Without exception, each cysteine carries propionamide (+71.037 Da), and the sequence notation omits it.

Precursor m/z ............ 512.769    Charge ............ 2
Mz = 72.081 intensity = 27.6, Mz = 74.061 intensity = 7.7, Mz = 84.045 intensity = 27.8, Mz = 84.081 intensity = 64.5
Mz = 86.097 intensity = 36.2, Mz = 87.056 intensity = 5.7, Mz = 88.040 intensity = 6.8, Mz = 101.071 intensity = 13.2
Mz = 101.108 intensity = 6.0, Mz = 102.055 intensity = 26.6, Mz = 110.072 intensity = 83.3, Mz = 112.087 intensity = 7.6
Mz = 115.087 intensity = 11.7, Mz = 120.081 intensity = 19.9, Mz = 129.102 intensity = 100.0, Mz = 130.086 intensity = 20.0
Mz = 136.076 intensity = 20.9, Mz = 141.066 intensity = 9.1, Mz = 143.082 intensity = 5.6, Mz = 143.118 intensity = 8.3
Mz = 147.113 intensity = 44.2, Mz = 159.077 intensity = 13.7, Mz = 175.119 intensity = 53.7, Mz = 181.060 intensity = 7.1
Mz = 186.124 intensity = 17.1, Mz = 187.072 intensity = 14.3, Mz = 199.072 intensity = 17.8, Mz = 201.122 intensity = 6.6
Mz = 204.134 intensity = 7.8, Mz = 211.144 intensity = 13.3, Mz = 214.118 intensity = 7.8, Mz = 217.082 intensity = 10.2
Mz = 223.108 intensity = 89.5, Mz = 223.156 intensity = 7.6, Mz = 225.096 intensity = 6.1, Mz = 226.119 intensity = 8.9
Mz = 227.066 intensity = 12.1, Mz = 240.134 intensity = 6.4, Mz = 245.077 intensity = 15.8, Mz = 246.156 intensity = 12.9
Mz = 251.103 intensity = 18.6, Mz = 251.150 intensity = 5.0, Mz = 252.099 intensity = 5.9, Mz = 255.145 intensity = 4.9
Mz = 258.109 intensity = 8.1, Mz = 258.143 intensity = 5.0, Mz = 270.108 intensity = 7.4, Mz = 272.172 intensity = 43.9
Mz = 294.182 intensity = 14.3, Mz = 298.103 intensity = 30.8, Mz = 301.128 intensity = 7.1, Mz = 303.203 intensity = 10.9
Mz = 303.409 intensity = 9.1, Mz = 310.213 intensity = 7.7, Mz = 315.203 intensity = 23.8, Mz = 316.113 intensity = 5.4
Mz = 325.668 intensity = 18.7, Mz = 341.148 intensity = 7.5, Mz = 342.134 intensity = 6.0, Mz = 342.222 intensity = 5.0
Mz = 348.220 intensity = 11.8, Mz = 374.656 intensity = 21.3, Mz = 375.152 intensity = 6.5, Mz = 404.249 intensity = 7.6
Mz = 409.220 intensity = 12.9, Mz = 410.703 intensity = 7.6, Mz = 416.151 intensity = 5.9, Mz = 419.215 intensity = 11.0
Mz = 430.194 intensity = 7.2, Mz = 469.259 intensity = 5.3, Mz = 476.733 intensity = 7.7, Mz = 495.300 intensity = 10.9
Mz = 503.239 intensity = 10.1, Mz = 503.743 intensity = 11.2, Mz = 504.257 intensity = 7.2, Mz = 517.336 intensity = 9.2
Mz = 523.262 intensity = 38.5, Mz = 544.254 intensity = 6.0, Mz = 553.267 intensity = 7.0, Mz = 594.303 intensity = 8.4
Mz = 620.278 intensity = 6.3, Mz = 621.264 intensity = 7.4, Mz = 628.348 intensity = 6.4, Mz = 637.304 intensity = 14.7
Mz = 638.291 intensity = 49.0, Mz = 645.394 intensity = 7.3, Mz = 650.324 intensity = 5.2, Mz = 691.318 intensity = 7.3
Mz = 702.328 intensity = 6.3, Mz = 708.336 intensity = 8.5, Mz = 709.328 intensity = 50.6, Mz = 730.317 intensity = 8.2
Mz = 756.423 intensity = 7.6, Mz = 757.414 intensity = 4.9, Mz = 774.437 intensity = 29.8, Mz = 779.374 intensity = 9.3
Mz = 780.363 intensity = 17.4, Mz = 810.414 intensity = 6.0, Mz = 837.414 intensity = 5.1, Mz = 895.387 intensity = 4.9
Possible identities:
- SYEQLKEK [99%]
Mods: none
Formula: C45H73N11O16
Theoretical neutral mass: 1023.5237 Da
Explained intensity: 34%
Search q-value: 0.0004
Matched peaks: 84.045 is immonium E-H2O | 84.081 is immonium K-NH3 | 86.097 is immonium L/I | 101.071 is immonium Q | 101.108 is immonium K | 102.055 is immonium E | 129.102 is y1-H2O | 130.086 is y1-NH3 | 136.076 is immonium Y | 147.113 is y1 | 223.108 is a2 | 251.103 is b2 | 258.143 is y2-H2O | 404.249 is y3 | 469.259 is y7++ | 504.257 is precursor-NH3++ | 517.336 is y4 | 645.394 is y5 | 756.423 is y6-H2O | 757.414 is y6-NH3 | 774.437 is y6

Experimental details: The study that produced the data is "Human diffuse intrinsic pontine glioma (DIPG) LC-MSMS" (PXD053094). Organism: Homo sapiens. The sample: material: anti-Flag immunoprecipitate from whole-cell lysate; extract: Flag affinity pull-down, SDS-PAGE gel bands. Protein digestion was performed with trypsin. MS2 spectra: HCD, acquired on Q Exactive HF.